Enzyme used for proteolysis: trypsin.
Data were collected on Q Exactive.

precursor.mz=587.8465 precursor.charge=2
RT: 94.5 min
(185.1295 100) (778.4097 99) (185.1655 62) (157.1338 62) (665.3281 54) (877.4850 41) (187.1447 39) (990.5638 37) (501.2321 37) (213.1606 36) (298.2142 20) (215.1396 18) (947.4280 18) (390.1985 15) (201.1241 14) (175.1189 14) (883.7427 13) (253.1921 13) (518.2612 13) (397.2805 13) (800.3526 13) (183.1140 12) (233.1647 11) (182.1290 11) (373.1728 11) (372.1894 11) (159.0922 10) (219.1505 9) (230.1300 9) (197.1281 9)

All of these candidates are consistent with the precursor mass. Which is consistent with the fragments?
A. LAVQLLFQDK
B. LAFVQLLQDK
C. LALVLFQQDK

LALVLFQQDK, labeled C. A count of matched b and y ions gives 3 for A, 3 for B and 9 for C.

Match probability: 0.99
Annotation: 157.13 (a2), 185.13 (b2), 185.17 (int. LV-28), 213.16 (int. LV), 298.21 (b3), 372.19 (y3-18), 373.17 (y3-17), 390.20 (y3), 397.28 (b4), 501.23 (y4-17), 518.26 (y4), 665.33 (y5), 778.41 (y6), 877.49 (y7), 990.56 (y8)